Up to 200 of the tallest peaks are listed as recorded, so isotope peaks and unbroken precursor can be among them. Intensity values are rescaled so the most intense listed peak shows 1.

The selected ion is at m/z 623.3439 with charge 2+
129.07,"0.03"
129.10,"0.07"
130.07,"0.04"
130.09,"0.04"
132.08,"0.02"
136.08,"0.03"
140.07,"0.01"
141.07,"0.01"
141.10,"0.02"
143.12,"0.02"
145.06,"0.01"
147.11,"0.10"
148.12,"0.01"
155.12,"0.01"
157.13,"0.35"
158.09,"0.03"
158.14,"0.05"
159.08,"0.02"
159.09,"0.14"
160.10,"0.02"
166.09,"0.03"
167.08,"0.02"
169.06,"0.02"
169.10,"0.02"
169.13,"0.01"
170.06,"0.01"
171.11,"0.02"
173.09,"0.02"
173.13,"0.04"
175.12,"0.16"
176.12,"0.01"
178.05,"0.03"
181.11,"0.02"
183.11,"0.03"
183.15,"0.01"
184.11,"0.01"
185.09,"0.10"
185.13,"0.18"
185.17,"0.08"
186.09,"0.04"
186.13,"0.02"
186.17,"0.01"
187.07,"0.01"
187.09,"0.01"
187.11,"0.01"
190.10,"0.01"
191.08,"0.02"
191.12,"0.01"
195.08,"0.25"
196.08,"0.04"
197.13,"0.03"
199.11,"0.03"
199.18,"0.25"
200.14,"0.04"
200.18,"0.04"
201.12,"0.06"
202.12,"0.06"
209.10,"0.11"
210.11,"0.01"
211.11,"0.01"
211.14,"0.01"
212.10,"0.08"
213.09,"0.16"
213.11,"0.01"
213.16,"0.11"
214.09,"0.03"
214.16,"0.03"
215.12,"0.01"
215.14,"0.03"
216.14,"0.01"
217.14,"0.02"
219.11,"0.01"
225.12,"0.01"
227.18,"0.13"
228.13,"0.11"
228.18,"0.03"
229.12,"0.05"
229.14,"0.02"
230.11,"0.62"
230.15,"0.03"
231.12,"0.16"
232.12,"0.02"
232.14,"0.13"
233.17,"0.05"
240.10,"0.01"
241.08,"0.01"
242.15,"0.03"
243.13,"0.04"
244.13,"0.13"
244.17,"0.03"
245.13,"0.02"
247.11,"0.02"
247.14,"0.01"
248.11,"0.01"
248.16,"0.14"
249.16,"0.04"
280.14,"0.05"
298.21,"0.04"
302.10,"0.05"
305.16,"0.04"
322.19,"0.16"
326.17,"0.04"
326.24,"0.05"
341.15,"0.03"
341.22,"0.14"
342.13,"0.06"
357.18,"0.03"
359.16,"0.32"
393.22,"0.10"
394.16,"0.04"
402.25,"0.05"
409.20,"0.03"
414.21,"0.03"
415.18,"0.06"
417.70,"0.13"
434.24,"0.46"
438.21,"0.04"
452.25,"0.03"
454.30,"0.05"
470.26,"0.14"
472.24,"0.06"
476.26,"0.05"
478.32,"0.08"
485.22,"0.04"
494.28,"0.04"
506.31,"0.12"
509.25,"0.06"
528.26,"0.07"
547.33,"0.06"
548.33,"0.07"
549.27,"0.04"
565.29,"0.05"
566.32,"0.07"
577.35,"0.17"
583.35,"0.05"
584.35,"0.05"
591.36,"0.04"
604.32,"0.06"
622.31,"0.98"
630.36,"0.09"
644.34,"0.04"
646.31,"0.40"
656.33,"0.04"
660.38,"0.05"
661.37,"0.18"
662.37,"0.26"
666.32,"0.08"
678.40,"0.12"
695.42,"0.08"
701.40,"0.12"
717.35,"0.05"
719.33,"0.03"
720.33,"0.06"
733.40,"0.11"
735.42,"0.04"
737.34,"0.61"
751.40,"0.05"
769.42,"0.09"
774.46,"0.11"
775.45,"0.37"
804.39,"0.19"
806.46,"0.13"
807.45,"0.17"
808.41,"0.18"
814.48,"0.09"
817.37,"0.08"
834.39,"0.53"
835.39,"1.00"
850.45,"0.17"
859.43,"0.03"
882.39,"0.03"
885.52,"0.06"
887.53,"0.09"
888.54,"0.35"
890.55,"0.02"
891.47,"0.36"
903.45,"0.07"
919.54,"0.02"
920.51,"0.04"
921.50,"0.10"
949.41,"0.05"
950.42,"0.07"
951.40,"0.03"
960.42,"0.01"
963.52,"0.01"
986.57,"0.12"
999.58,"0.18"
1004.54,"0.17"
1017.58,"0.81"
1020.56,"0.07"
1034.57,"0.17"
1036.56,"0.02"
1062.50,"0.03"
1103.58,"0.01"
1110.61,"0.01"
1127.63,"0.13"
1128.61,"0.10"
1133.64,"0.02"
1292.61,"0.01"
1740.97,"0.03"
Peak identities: y(1)-H2O+ at 129.10, y(1)-NH3+ at 130.09, y(1)+ at 147.11, y(1)+ M+1 at 148.12, imm. W at 159.09, imm. W M+1 at 160.10, a(2)+ at 202.12, b(2)-H2O+ at 212.10, b(2)-NH3+ at 213.09, b(2)-H2O+ M+1 at 213.11, b(2)-NH3+ M+1 at 214.09, b(2)+ at 230.11, y(2)-H2O+ at 230.15, b(2)+ M+1 at 231.12, b(2)+ M+2 at 232.12, y(2)+ at 248.16, y(2)+ M+1 at 249.16, b(3)-H2O+ at 341.15, b(3)-NH3+ at 342.13, b(3)+ at 359.16, y(3)+ at 434.24, b(4)+ at 472.24, y(4)+ at 547.33, y(5)-NH3+ at 644.34, y(5)+ at 661.37, y(6)+ at 774.46, y(7)+ at 887.53
Possible sequences:
* TQELINIWTK | 99%
Modified residues: none
Elemental formula: C57H92N14O17
Mass error: -2.6 ppm
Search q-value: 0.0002
From protein: DNA-directed RNA polymerase subunit beta' (rpoC, A0ABY3Z3N9)
Protein's organism: Streptomyces rimosus
Neutral mass: 1244.673 Da

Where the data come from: Organism: Streptomyces rimosus subsp. rimosus. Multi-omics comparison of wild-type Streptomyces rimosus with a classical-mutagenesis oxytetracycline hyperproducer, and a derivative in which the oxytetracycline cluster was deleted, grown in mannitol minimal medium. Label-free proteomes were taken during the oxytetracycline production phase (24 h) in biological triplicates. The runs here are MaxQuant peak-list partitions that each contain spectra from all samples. Sample conditions: material: cells. Enzyme: trypsin. Spectra from Q Exactive HF. Fragments with a clear isotope pattern were recalculated as singly charged ions.